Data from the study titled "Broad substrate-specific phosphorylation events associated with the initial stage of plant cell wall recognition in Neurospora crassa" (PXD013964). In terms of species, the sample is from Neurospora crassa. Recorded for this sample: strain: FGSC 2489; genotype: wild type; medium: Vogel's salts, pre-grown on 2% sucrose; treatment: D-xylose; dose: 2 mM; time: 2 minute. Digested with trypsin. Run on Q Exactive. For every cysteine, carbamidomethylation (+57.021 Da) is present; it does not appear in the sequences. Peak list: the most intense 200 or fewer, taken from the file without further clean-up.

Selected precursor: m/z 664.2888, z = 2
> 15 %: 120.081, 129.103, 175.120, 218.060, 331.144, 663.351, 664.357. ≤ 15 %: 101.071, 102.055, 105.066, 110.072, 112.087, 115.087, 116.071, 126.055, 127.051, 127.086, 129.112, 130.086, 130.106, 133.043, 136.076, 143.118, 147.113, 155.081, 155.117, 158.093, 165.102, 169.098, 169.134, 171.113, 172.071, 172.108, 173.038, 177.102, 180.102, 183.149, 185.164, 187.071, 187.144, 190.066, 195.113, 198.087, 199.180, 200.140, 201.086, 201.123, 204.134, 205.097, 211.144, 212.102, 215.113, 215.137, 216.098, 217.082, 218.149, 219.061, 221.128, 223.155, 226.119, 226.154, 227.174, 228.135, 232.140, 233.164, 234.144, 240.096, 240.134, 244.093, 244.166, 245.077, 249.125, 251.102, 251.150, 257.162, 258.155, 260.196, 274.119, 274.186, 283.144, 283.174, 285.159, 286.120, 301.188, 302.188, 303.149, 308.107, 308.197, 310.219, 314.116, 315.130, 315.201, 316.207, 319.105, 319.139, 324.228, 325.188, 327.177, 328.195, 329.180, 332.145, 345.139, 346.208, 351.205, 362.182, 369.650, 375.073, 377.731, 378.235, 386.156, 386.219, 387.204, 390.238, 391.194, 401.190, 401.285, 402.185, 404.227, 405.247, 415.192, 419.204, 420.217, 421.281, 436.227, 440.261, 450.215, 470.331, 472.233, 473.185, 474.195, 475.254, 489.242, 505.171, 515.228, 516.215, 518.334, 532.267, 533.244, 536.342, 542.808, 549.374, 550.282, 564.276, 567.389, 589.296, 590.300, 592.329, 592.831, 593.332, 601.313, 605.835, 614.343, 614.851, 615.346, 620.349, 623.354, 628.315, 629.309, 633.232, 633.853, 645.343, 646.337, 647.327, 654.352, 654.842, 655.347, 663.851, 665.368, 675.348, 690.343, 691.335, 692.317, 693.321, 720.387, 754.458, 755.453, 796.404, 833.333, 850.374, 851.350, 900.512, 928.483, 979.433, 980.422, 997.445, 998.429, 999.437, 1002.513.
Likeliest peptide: CGIFCTGGEQAK [99%]
Modifications: only the fixed ones; Precursor mass error: -5.0 ppm; Intensity explained: 30%; Backbone bonds with an ion: 9 of 11; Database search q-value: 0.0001; Protein: HpcH/HpaI aldolase/citrate lyase family protein (NCU03086, Q7SDS4)
Peaks accounted for: 101.07 immonium Q | 102.06 immonium E | 120.08 immonium F | 129.10 y1-H2O | 130.09 y1-NH3 | 130.11 y1-H2O isotope | 133.04 a1 | 147.11 y1 | 190.07 a2 | 198.09 int. TGG-H2O | 200.14 y2-H2O | 201.12 y2-NH3 | 216.10 int. TGG | 218.06 b2 | 218.15 y2 | 219.06 b2 isotope | 244.09 int. GGE | 303.15 a3 | 315.13 int. GEQ | 319.11 int. CTG | 329.18 y3-NH3 | 331.14 b3 | 332.15 b3 isotope | 345.14 int. TGGE | 346.21 y3 | 475.25 y4 | 589.30 y6 | 590.30 y6 isotope | 690.34 y7 | 850.37 y8 | 979.43 y9-H2O | 980.42 y9-NH3 | 997.45 y9